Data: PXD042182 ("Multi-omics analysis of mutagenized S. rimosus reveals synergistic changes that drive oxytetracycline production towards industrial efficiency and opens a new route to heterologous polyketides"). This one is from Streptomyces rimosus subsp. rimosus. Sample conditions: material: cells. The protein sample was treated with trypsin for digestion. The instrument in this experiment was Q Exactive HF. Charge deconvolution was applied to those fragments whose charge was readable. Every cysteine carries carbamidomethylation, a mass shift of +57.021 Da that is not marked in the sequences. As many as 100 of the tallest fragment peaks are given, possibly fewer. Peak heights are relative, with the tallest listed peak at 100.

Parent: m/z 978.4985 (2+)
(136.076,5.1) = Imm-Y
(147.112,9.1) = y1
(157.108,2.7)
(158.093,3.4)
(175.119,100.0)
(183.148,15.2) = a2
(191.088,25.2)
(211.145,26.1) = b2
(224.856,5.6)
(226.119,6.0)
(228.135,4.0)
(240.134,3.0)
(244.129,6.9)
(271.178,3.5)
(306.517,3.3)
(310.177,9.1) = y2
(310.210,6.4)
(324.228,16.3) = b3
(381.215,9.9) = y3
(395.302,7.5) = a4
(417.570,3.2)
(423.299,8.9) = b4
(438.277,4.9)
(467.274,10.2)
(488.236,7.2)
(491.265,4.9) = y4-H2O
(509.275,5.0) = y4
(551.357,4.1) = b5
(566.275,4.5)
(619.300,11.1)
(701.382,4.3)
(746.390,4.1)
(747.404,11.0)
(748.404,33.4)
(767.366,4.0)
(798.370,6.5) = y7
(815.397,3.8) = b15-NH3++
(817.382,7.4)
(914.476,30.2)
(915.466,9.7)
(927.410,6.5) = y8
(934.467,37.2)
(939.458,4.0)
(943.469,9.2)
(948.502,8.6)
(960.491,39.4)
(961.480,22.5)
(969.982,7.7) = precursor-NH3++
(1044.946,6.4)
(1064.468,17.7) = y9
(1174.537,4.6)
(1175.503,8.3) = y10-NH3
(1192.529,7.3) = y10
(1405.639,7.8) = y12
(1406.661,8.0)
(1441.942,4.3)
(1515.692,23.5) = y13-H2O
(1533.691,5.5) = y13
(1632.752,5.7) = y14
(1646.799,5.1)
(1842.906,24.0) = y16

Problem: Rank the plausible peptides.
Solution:
- LPIVQNVQHESSDQAYK - 99%

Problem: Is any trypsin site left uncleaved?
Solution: Count: 0.